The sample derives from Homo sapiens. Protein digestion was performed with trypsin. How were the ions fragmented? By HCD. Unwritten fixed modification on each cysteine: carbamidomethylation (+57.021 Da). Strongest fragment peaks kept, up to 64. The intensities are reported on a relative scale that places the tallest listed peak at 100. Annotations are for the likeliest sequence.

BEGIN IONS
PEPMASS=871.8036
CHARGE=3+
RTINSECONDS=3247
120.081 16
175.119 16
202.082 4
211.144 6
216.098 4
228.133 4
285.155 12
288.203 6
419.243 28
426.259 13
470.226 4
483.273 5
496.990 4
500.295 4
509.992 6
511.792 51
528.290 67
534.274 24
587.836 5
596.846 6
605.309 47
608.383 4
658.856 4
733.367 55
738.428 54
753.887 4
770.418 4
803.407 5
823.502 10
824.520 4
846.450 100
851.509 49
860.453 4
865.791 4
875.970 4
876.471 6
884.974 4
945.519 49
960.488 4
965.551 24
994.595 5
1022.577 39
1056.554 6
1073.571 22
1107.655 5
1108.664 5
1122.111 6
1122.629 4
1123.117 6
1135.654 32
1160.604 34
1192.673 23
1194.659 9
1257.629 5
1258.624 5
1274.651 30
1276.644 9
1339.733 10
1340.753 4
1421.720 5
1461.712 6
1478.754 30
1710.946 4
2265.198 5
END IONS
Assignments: {"y1 +R": 175.119, "y2 +L": 288.203, "y3 +M": 419.243, "y4 +D": 534.274, "y5 +A": 605.309, "y6 +Q": 733.367, "y7 +L": 846.450, "y8 +V": 945.519, "y9 +Q": 1073.571, "y10 +S": 1160.604, "y11 +N": 1274.651, "y12 +F": 1421.720, "y13 +G": 1478.754, "b5": 528.290, "b7 +PL": 738.428, "b8 +I": 851.509, "b8^2+": 426.259, "b9 +N": 965.551, "b9^2+": 483.273, "b10 +G": 1022.577, "b10^2+": 511.792, "b11 +L": 1135.654, "b12 +G": 1192.673, "b12^2+": 596.846, "b13 +F": 1339.733, "y9-17": 1056.554, "y11-17": 1257.629, "y13-17": 1461.712, "b12-18^2+": 587.836, "b17-17^2+": 875.970, "a5": 500.295, "precursor-18^3+": 865.791, "int(NS)": 202.082, "int(PL)": 211.144, "int(SQ)": 216.098, "int(IN)": 228.133, "int(ING)": 285.155, "F immonium": 120.081, "b17-17^2+ 13C": 876.471, "y11-17 13C": 1258.624}
ID: RVNSAPLINGLGFNSQVLQADMLR
Probability: 0.99
Other possibilities: none in contention
Modifications: none
Molecular formula: C113H189N35O34S
Share of listed intensity explained: 88%
Protein match: PABIR family member 1 (PABIR3, Q6P4D5)
Protein positions: 26-49
Species: Homo sapiens
Residues whose order the peaks leave open: R1-A5, P6-L7